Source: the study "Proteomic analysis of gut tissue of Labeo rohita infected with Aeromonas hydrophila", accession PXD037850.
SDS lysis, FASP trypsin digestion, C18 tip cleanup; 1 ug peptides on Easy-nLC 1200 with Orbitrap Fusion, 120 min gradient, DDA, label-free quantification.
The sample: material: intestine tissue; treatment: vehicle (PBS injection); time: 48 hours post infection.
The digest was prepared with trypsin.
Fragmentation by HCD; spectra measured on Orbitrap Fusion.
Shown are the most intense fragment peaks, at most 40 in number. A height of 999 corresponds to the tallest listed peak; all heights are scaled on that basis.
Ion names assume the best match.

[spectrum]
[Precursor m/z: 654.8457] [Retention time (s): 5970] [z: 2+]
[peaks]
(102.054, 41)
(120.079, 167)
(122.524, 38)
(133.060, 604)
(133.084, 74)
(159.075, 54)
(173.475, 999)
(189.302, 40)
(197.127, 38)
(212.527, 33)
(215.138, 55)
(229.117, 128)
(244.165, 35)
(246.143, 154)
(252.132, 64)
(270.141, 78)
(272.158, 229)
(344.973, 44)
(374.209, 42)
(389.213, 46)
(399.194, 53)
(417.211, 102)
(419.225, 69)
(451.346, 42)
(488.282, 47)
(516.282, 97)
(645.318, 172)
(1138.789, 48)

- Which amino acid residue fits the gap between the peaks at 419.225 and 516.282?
  Taking the difference yields 97.057, in agreement with proline (P), residue mass 97.053.

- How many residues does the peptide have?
  Its length is 12 residues.

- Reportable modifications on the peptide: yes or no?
  No, there is none to report.

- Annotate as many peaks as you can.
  {"y1": 133.060, "b3": 272.158, "internal PATFVE": 645.318, "F immonium": 120.079, "y2": 246.143, "y2-17": 229.117, "internal FPAT": 417.211, "b5": 516.282, "internal PAT": 270.141, "b4": 419.225, "internal PAT-18": 252.132, "b2": 159.075, "a5": 488.282, "E immonium": 102.054, "a3": 244.165}

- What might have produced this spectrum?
  TGLFPATFVELN (firm, 99%)

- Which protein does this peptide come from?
  Golgin subfamily B member 1-like protein (ROHU_037327, A0A498LSD8), residues 3592 to 3603.

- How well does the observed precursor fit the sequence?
  Calculation gives m/z 654.8454, hence an error of +0.5 ppm.

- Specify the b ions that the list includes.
  b2, b3, b4 and b5.

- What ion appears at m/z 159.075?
  The peak at m/z 159.075 is assigned to b2, which represents the first 2 residues (TG), charge 1+.